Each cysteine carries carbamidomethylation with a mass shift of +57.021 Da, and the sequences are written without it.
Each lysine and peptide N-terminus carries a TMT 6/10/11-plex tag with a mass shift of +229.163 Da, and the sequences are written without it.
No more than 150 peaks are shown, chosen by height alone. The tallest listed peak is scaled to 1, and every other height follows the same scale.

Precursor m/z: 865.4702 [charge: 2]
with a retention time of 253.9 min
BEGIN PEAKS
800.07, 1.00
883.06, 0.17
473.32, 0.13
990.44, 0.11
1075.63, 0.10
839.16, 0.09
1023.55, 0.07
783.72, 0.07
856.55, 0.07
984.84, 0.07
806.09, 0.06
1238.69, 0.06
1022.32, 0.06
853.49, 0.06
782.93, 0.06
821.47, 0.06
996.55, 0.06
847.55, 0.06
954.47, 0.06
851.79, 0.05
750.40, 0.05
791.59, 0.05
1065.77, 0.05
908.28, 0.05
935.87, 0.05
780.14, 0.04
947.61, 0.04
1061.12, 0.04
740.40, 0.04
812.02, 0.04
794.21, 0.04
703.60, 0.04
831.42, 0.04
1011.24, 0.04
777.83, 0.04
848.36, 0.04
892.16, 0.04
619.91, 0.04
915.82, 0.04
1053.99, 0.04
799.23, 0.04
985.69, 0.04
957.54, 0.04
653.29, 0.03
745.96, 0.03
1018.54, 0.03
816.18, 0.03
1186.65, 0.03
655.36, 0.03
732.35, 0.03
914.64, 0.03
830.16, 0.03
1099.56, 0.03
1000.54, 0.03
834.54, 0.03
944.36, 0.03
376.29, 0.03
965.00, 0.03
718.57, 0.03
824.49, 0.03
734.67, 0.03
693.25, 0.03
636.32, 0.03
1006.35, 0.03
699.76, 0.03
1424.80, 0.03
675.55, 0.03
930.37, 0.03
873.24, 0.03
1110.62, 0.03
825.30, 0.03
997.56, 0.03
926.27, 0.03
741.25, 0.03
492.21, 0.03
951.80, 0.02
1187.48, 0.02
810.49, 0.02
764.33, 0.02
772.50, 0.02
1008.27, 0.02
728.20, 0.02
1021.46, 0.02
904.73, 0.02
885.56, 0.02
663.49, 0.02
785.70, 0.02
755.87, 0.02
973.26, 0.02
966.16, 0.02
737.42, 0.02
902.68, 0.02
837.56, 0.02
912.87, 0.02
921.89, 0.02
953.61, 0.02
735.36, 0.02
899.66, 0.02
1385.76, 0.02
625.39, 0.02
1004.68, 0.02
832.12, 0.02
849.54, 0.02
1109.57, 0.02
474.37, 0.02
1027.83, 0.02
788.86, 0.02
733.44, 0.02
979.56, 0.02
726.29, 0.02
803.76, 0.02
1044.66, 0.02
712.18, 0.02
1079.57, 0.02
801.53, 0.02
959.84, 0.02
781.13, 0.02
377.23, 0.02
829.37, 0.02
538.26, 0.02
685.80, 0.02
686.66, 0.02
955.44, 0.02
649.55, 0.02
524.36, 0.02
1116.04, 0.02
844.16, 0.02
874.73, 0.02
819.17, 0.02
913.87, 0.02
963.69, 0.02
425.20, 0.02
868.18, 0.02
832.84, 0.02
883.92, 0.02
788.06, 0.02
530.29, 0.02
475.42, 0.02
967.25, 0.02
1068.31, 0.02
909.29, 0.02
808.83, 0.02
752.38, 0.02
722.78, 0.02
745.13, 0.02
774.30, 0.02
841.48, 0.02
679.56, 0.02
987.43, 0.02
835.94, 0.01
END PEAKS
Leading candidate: ALETGVFGAYFNVL [low]
Observed mass: 1728.926 Da
What each peak is: 492.21 is y4 | 655.36 is y5 | 772.50 is a6 | 800.07 is b6 or b13++ | 947.61 is b7 | 1075.63 is b9 | 1238.69 is b10 | 1385.76 is b11

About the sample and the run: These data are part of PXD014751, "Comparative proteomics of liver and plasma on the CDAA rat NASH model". Sample source (organism): Rattus norvegicus. The protein sample was treated with trypsin for digestion. Instrument: Orbitrap Fusion Lumos; fragmentation: CID. Fragment tolerance: 0.5 m/z.